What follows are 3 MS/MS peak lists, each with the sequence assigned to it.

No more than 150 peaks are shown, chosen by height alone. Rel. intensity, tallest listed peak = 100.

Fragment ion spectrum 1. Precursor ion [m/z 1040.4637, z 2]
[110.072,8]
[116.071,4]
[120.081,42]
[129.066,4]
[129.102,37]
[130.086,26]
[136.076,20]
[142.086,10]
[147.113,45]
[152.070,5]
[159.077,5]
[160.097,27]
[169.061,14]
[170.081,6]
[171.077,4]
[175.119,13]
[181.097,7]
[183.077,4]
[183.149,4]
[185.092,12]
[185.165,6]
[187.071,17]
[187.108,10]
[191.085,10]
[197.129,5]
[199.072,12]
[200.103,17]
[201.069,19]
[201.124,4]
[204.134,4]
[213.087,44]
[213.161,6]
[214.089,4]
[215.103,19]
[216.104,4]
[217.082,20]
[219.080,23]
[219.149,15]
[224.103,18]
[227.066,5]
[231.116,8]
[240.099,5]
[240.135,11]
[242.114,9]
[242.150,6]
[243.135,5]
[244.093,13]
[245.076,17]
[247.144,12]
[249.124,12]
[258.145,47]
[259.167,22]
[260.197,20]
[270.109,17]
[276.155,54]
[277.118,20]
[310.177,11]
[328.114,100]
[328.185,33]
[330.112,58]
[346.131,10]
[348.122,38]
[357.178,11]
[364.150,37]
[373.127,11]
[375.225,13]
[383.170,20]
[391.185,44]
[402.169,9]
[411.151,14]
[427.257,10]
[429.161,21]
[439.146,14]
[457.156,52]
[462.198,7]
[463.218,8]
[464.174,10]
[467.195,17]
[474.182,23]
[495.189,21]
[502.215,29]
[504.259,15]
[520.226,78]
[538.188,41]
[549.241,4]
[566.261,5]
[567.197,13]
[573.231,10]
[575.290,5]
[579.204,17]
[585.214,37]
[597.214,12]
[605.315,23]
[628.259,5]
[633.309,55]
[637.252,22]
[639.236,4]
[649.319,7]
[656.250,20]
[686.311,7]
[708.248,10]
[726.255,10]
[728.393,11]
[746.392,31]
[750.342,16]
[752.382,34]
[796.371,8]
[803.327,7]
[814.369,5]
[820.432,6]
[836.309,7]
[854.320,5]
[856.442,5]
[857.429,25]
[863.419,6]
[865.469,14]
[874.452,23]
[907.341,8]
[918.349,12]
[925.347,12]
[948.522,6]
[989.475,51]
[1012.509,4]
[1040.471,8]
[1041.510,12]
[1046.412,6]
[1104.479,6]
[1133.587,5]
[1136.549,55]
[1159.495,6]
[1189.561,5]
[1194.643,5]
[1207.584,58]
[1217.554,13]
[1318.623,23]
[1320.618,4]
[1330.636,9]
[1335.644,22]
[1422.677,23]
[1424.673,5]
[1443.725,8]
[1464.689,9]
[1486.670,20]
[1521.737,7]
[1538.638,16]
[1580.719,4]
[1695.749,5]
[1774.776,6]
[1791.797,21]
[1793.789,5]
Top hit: MSEFVSSDNAM[+15.9949]IFTEDLK - 99%
Fragment ions: 120.081 [imm(F)] | 129.102 [y1-H2O] | 130.086 [y1-NH3] | 147.113 [y1] | 191.085 [a2] | 201.069 [b2-H2O] | 219.080 [b2] | 260.197 [y2] | 330.112 [b3-H2O] | 348.122 [b3] | 375.225 [y3] | 467.195 [a4] | 495.189 [b4] | 605.315 [y5] | 752.382 [y6] | 865.469 [y7] | 1012.509 [y8] | 1040.471 [prec^2+] | 1133.587 [y10-CH4SO] | 1422.677 [y13-CH4SO] | 1486.670 [y13] | 1521.737 [y14-CH4SO]
Further peaks fit a co-eluting peptide: EGTPDDEQAFDQLIEDEK/2 at m/z 1039.96, with 187.071 [b2] | 276.155 [y2] | 391.185 [y3] | 520.226 [y4] | 633.309 [y5] | 746.392 [y6] | 874.452 [y7] | 989.475 [y8] | 1136.549 [y9] | 1207.584 [y10] | 1335.644 [y11] | 1464.689 [y12] | 1791.797 [y15]

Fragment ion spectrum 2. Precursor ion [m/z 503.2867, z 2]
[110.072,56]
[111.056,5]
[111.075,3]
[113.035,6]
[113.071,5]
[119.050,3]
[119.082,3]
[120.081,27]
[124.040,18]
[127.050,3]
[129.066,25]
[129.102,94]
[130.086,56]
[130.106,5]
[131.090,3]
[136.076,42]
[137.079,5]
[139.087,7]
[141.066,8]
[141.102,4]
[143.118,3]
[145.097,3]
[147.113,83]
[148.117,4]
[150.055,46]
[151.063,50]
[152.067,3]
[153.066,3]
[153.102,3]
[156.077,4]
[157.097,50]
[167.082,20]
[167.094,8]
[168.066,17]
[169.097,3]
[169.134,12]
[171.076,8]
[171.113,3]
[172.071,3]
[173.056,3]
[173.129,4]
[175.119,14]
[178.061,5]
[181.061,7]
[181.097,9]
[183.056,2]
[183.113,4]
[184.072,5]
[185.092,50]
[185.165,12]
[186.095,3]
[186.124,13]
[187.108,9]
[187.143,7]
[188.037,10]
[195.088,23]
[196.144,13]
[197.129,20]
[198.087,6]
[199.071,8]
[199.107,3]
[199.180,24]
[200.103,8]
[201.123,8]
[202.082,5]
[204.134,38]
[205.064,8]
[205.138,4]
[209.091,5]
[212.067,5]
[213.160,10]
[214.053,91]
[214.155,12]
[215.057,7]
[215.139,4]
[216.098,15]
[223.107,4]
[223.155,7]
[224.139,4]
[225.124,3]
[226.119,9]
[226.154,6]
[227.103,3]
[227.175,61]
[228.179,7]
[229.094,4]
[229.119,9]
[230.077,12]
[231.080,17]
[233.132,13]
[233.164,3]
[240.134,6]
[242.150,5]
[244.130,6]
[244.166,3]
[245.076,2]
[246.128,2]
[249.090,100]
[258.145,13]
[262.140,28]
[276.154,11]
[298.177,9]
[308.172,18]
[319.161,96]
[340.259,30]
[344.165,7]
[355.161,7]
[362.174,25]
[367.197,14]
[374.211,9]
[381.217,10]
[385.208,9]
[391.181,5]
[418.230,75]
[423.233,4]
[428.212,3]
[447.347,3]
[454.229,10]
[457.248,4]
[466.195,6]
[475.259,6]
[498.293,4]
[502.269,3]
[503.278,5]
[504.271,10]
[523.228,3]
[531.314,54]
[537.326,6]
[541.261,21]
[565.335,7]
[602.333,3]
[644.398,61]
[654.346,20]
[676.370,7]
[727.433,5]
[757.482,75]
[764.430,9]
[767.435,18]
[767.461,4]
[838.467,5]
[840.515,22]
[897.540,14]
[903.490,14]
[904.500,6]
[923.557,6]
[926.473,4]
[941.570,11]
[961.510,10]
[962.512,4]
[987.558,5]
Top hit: TM[+15.9949]ILLVGDK - 99%
Fragment ions: 129.102 [y1-H2O] | 130.086 [y1-NH3] | 130.106 [y1-H2O iso1] | 131.090 [y1-NH3 iso1] | 147.113 [y1] | 148.117 [y1 iso1] | 185.092 [b2-CH4SO] | 186.095 [b2-CH4SO iso1] | 231.080 [b2-H2O] | 244.130 [y2-H2O] | 249.090 [b2] | 262.140 [y2] | 298.177 [b3-CH4SO] | 319.161 [y3] | 340.259 [ILL internal] | 344.165 [b3-H2O] | 362.174 [b3] | 374.211 [M[+15.9949]IL internal] | 385.208 [LVGD internal] | 418.230 [y4] | 457.248 [b4-H2O] | 475.259 [b4] | 531.314 [y5] | 644.398 [y6] | 757.482 [y7] | 840.515 [y8-CH4SO]

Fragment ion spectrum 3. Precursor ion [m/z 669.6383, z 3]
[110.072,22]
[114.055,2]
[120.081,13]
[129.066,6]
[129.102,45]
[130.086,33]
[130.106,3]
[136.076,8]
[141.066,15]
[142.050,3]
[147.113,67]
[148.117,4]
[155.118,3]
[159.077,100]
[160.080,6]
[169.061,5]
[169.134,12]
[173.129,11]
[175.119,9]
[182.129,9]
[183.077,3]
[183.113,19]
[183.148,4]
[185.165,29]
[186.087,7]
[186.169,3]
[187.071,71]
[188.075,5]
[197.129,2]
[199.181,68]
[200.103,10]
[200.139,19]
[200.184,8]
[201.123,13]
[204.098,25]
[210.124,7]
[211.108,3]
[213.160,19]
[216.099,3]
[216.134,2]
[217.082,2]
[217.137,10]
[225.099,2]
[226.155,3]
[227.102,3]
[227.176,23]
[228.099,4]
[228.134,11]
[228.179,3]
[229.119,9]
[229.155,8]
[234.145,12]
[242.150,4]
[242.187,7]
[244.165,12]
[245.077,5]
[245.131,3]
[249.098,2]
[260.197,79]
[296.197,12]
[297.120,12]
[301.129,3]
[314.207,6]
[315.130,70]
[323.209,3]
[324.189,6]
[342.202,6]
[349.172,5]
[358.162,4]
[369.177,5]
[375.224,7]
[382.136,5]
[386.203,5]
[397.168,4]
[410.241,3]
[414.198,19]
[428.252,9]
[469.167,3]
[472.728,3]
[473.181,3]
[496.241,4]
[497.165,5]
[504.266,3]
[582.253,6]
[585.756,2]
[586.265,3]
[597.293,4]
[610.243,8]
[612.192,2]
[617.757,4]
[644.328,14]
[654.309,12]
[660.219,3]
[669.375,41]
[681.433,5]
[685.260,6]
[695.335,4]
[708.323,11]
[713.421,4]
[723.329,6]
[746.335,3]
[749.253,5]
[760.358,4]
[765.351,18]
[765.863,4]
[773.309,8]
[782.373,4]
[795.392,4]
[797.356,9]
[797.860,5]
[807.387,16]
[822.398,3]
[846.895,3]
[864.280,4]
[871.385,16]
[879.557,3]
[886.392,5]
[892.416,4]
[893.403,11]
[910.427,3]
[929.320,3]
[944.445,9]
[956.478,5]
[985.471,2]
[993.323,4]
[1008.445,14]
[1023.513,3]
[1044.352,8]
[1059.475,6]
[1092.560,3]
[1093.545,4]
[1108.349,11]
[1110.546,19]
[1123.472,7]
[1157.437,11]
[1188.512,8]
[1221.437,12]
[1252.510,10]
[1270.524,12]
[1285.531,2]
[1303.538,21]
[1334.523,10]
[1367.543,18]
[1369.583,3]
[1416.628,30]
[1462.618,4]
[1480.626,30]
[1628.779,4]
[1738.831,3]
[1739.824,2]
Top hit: DAQVILDEDHYGM[+15.9949]EDIK - 99%
Fragment ions: 110.072 [imm(H)] | 129.102 [y1-H2O] | 130.086 [y1-NH3] | 130.106 [y1-H2O iso1] | 136.076 [imm(Y)] | 147.113 [y1] | 148.117 [y1 iso1] | 159.077 [a2] | 160.080 [a2 iso1] | 169.061 [b2-H2O] | 185.165 [VI-CO internal] | 186.169 [VI-CO internal iso1] | 187.071 [b2] | 188.075 [b2 iso1] | 199.181 [IL-CO internal] | 200.103 [AQ internal] | 200.139 [QV-CO internal] | 200.184 [IL-CO internal iso1] | 201.123 [LD-CO internal] | 213.160 [VI internal] | 217.082 [DE-CO internal] | 227.176 [IL internal] | 228.134 [QV internal] | 228.179 [IL internal iso1] | 229.119 [LD internal] | 242.187 [y2-H2O] | 245.077 [DE internal] | 260.197 [y2] | 297.120 [b3-H2O] | 301.129 [HY internal] | 315.130 [b3] | 342.202 [ILD internal] | 358.162 [LDE internal] | 375.224 [y3] | 382.136 [EDH internal] | 386.203 [a4] | 397.168 [b4-NH3] | 414.198 [b4] | 473.181 [DHYG internal] | 497.165 [DEDH internal] | 504.266 [y4] | 617.757 [y10-H2O^2+] | 644.328 [y6-CH4SO] | 708.323 [y6] | 797.356 [y13^2+] | 797.860 [y13^2+ iso1] | 807.387 [y7-CH4SO] | 846.895 [y14^2+] | 871.385 [y7] | 944.445 [y8-CH4SO] | 1008.445 [y8] | 1059.475 [y9-CH4SO] | 1123.472 [y9] | 1188.512 [y10-CH4SO] | 1252.510 [y10] | 1303.538 [y11-CH4SO] | 1367.543 [y11] | 1416.628 [y12-CH4SO] | 1462.618 [y12-H2O] | 1480.626 [y12] | 1628.779 [y14-CH4SO]

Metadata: Species listed for the study: Spodoptera frugiperda and Trichoplusia ni. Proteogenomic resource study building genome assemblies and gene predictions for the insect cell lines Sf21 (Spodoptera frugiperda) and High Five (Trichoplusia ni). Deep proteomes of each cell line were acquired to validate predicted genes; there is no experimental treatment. The enzyme used for digestion was trypsin. Charge deconvolution was applied to those fragments whose charge was readable.